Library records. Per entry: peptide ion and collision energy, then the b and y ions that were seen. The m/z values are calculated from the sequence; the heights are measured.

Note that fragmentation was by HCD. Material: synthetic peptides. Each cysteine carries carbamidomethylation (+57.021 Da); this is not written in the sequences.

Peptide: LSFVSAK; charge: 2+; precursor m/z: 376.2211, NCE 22
147.113 -> I=20 y1
201.123 -> I=320 b2
218.150 -> I=30 y2
276.163 -> I=50 y5^2
305.182 -> I=150 y3
348.192 -> I=10 b3
404.250 -> I=150 y4
551.319 -> I=849 y5
638.351 -> I=999 y6

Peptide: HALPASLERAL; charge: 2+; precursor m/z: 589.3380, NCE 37
132.102 -> I=30 y1
209.103 -> I=729 b2
322.187 -> I=160 b3
359.240 -> I=50 y3
428.748 -> I=30 y8^2
488.283 -> I=20 y4
601.367 -> I=20 y5
688.399 -> I=50 y6
759.436 -> I=60 y7
856.489 -> I=999 y8
969.573 -> I=380 y9
1040.610 -> I=210 y10

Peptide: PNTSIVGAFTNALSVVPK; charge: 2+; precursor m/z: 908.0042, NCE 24
147.113 -> I=20 y1
212.103 -> I=150 b2
244.166 -> I=909 y2
313.151 -> I=270 b3
343.234 -> I=440 y3
400.183 -> I=180 b4
442.302 -> I=50 y4
513.267 -> I=529 b5
529.334 -> I=220 y5
612.335 -> I=749 b6
642.419 -> I=50 y6
669.357 -> I=100 b7
713.456 -> I=40 y7
740.394 -> I=210 b8
802.456 -> I=10 y16^2
827.499 -> I=130 y8
859.478 -> I=30 y17^2
887.462 -> I=170 b9
928.546 -> I=260 y9
988.510 -> I=50 b10
1075.615 -> I=420 y10
1102.553 -> I=10 b11
1146.652 -> I=200 y11
1173.590 -> I=30 b12
1203.673 -> I=999 y12
1286.674 -> I=90 b13
1302.742 -> I=689 y13
1373.706 -> I=10 b14
1415.826 -> I=70 y14
1472.774 -> I=90 b15
1502.858 -> I=60 y15
1571.843 -> I=220 b16
1603.905 -> I=40 y16

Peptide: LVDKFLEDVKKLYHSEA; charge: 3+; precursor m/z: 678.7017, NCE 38
213.160 -> I=789 b2
219.098 -> I=66 y2
306.130 -> I=237 y3
328.187 -> I=250 b3
424.219 -> I=53 y7^2
443.188 -> I=999 y4
456.282 -> I=171 b4
488.267 -> I=131 y8^2
537.801 -> I=276 y9^2
595.314 -> I=131 y10^2
603.350 -> I=486 b5
606.252 -> I=381 y5
659.836 -> I=79 y11^2
716.378 -> I=145 y12^2
719.336 -> I=381 y6
789.912 -> I=223 y13^2
845.477 -> I=171 b7
847.431 -> I=855 y7
853.959 -> I=131 y14^2
911.473 -> I=250 y15^2
960.504 -> I=210 b8
961.007 -> I=53 y16^2
975.526 -> I=329 y8
1074.594 -> I=158 y9
1189.621 -> I=158 y10
1318.664 -> I=158 y11
1431.748 -> I=92 y12
1578.816 -> I=39 y13

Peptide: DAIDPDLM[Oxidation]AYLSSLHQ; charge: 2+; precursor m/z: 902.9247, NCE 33
147.076 -> I=839 y1
187.071 -> I=779 b2
284.135 -> I=999 y2
300.155 -> I=529 b3
397.219 -> I=220 y3
415.182 -> I=200 b4
484.251 -> I=290 y4
571.283 -> I=619 y5
684.367 -> I=539 y6
695.837 -> I=729 y12^2
753.351 -> I=120 y13^2
847.431 -> I=549 y7
918.468 -> I=689 y8
1065.503 -> I=260 y9
1178.587 -> I=170 y10
1293.614 -> I=100 y11
1390.667 -> I=230 y12

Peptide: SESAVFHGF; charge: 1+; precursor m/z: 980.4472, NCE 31
217.082 -> I=130 b2
304.114 -> I=90 b3
360.167 -> I=999 y3
375.151 -> I=240 b4
474.219 -> I=260 b5
507.235 -> I=420 y4
606.303 -> I=110 y5
621.288 -> I=100 b6
758.347 -> I=220 b7
815.368 -> I=120 b8

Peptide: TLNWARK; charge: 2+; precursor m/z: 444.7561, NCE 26
147.113 -> I=30 y1
215.139 -> I=300 b2
303.214 -> I=20 y2
329.182 -> I=100 b3
337.690 -> I=260 y5^2
374.251 -> I=130 y3
394.232 -> I=180 y6^2
560.330 -> I=260 y4
674.373 -> I=999 y5
742.399 -> I=20 b6
787.457 -> I=30 y6

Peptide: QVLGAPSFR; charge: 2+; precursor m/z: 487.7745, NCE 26
175.119 -> I=30 y1
228.134 -> I=230 b2
253.640 -> I=80 y4^2
289.158 -> I=20 y5^2
341.218 -> I=50 b3
374.211 -> I=80 y7^2
409.219 -> I=20 y3
506.272 -> I=849 y4
577.309 -> I=120 y5
634.331 -> I=779 y6
747.415 -> I=999 y7
846.483 -> I=40 y8

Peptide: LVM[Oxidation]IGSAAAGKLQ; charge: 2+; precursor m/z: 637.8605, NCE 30
147.076 -> I=939 y1
213.160 -> I=260 b2
260.160 -> I=240 y2
360.195 -> I=999 b3
388.255 -> I=90 y3
445.277 -> I=330 y4
473.279 -> I=80 b4
516.314 -> I=270 y5
530.301 -> I=70 b5
531.784 -> I=140 y11^2
587.351 -> I=310 y6
617.333 -> I=50 b6
658.388 -> I=200 y7
688.370 -> I=60 b7
745.420 -> I=240 y8
802.442 -> I=729 y9
915.526 -> I=470 y10
1062.561 -> I=140 y11
1128.645 -> I=60 b12